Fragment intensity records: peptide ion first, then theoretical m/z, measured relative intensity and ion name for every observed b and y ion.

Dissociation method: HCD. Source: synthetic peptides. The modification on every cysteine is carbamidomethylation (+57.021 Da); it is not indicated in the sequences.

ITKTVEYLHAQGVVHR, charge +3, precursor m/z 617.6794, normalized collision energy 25
754.902, 100 y13++
818.950, 51 y14++
704.378, 38 y12++
654.844, 24 y11++
869.473, 17 y15++
766.432, 16 y7
215.139, 15 b2
590.323, 15 y10++
452.249, 13 y8++
695.395, 12 y6
567.336, 11 y5
175.119, 10 y1
543.303, 10 b9++
444.282, 8 b4
343.234, 7 b3
508.791, 6 y9++
578.822, 6 b10++
642.851, 6 b11++
903.491, 5 y8
411.246, 4 y3
948.540, 4 b8
383.720, 3 y7++
838.960, 3 b15++
312.178, 2 y2
671.362, 2 b12++
672.393, 2 b6
720.896, 2 b13++
835.456, 2 b7
1016.575, 2 y9
510.315, 1 y4
770.430, 1 b14++

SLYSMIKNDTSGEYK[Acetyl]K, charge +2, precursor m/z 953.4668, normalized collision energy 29
1211.590, 100 y10
1083.495, 66 y9
317.218, 60 y2
854.425, 46 y7
1324.674, 43 y11
480.282, 37 y3
853.409, 37 y14++
147.113, 31 y1
364.187, 29 b3
201.123, 27 b2
771.877, 26 y13++
451.219, 25 b4
969.452, 25 y8
1052.508, 24 b9
582.259, 23 b5
1542.747, 23 y13
666.346, 12 y5
753.378, 11 y6
606.299, 6 y10++

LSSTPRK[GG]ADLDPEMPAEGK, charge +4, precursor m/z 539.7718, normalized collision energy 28
501.267, 100 y5
762.886, 52 b13++
632.307, 37 y6
429.705, 32 y8++
251.137, 27 y5++
649.839, 26 b11++
858.403, 23 y8
201.123, 14 b2
404.214, 10 y4
204.134, 9 y2
333.177, 8 y3
535.783, 8 b9++
828.406, 7 b14++
876.933, 7 b15++
1298.670, 6 b11
147.113, 5 y1
681.665, 5 y18+++
761.350, 5 y7
316.657, 4 y6++
465.912, 4 b12+++
698.365, 4 b12++
433.561, 3 b11+++
487.218, 3 y9++
592.325, 3 b10++
652.655, 3 y17+++
973.430, 3 y9
389.203, 2 b4
478.270, 2 b8++
508.927, 2 b13+++

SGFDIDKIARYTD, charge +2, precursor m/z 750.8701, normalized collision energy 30
981.500, 100 y8
407.156, 88 b4
738.378, 56 y6
866.473, 52 y7
625.294, 48 y5
552.296, 28 b10++
1209.611, 28 y10
520.240, 24 b5
547.796, 24 y9++
1094.584, 24 y9
554.257, 20 y4
605.309, 20 y10++
678.843, 20 y11++
684.351, 20 b12++
707.354, 20 y12++
635.267, 16 b6
292.129, 12 b3
633.828, 12 b11++
134.045, 8 y1
145.061, 8 b2
433.740, 8 y7++
876.446, 8 b8

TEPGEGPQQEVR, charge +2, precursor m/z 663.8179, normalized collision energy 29
548.773, 100 y10++
1096.538, 16 y10
813.421, 13 y7
999.485, 9 y9
231.098, 6 b2
756.400, 5 y6
274.187, 4 y2
942.464, 3 y8
175.119, 2 y1
403.230, 2 y3
531.289, 2 y4

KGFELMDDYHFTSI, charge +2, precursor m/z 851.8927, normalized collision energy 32
110.071, 100 imm. H
618.771, 63 b10++
1099.476, 45 b9
936.413, 21 b8
219.134, 17 y2
692.306, 16 b11++
742.829, 16 b12++
575.319, 10 b5
604.309, 10 y5
1236.535, 10 b10
462.235, 9 b4
821.386, 9 b7
333.192, 8 b3
186.124, 6 b2
706.359, 6 b6
786.345, 5 b13++
320.182, 4 y3
767.372, 4 y6
1128.467, 4 y9
132.102, 3 y1
997.426, 3 y8
467.250, 2 y4
882.399, 2 y7
1241.551, 2 y10
1383.604, 1 b11

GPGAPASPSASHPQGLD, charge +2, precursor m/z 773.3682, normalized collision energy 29
1263.596, 100 y13
283.140, 59 b4
632.302, 56 y13++
1008.474, 44 y10
529.262, 32 y5
212.103, 25 b3
1095.506, 20 y11
1017.475, 17 b12
538.262, 11 b7
451.230, 10 b6
1166.544, 10 y12
1391.655, 6 y15
155.081, 5 b2
666.321, 5 y6
667.820, 5 y14++
706.849, 5 b16++
380.193, 4 b5
548.257, 4 y11++
650.307, 4 b15++
753.353, 4 y7
504.741, 3 y10++
621.797, 3 b14++
744.857, 3 y16++
824.390, 3 y8
911.422, 3 y9
432.209, 2 y4
509.241, 2 b12++

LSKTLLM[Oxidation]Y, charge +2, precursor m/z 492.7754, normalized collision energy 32
182.081, 100 y1
871.459, 49 y7
329.117, 44 y2
656.434, 39 b6
543.350, 36 b5
201.123, 26 b2
784.427, 22 y6
430.266, 16 b4
442.201, 13 y3
803.470, 12 b7
329.218, 9 b3
656.332, 6 y5
328.721, 5 b6++

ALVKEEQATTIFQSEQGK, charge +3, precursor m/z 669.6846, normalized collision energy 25
823.394, 100 y7
676.326, 37 y6
548.267, 35 y5
670.377, 25 b6
936.479, 23 y8
1037.526, 19 y9
869.473, 18 b8
412.201, 16 y7++
1071.568, 16 b10
204.134, 12 y2
798.436, 12 b7
185.128, 11 b2
435.240, 10 b8++
519.267, 9 y9++
970.520, 9 b9
1184.652, 9 b11
332.193, 8 y3
399.721, 8 b7++
461.235, 8 y4
485.764, 8 b9++
468.743, 7 y8++
536.288, 5 b10++
911.963, 5 y16++
1138.574, 5 y10
284.197, 4 b3
569.791, 3 y10++
592.830, 3 b11++
147.113, 2 y1
338.667, 2 y6++
541.334, 2 b5
666.364, 2 b12++
773.909, 2 b14++
862.429, 2 y15++
1209.611, 1 y11
1331.721, 1 b12

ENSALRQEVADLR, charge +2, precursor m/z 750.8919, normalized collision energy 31
288.203, 100 y2
1213.581, 73 b11
175.119, 8 y1
686.371, 8 y12++
573.336, 3 y5
830.437, 3 y7
928.448, 3 b8
1326.665, 3 b12
671.347, 2 b6
1098.554, 2 b10
244.093, 1 b2
1027.517, 1 b9